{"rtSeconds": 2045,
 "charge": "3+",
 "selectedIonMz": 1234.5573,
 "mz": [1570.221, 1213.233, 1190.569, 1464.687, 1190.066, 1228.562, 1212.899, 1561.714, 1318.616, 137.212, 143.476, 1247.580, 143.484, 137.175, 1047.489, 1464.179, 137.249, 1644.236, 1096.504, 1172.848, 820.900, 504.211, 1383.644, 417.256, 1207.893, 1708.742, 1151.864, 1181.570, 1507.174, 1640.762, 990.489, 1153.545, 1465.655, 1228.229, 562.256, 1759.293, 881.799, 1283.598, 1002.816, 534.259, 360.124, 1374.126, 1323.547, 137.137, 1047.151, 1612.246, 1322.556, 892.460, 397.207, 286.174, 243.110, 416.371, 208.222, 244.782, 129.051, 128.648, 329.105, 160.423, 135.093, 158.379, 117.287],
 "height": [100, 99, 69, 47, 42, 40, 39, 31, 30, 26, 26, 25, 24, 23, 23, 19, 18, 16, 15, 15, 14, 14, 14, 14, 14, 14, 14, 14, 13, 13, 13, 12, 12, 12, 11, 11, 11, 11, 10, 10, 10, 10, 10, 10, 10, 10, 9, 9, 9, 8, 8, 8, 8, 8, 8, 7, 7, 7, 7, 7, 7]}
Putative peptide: ALTEM[Oxidation]PDYQ[Deamidated]AADERPNNQPTTSTYGTANTENRK (50%) or ALTEM[Oxidation]PDYQAADERPNNQPTTSTYGTANTENRK selected as M+1 (35%)
Organism: Caenorhabditis elegans
Measured neutral mass: 3700.650 Da
Peak labels for the first candidate: 417.256 y3 +NRK | 990.489 y9 | 1153.545 y10 +Y | 1640.762 y15 | 820.900 y15²⁺ | 1047.489 y19²⁺ | 1190.066 y21²⁺ +ER | 1247.580 y22²⁺ +D | 1318.616 y24²⁺ +AA | 1464.687 y26²⁺ +YQ[Deamidated] | 1644.236 y29²⁺ +M[Oxidation]PD | 1708.742 y30²⁺ +E | 1759.293 y31²⁺ +T | 286.174 b3 +ALT | 562.256 b5 +EM[Oxidation] | 1323.547 b12 | 1181.570 y21-NH3²⁺ | 1374.126 y25-H2O²⁺ | 1561.714 y28-H2O²⁺ | 397.207 b4-H2O | 534.259 a5 | 1228.562 p-H2O³⁺ | 360.124 internal M[Oxidation]PD | 1190.569 y21²⁺ iso1

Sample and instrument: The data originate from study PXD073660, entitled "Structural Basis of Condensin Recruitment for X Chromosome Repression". Species: Caenorhabditis elegans. Recorded for this sample: treatment: BS3 cross-linking; dose: 0.5 mM BS3; extract: in-gel trypsin digest of cross-linked bands. The proteins had been digested by trypsin. Mass spectrometer: Orbitrap Ascend.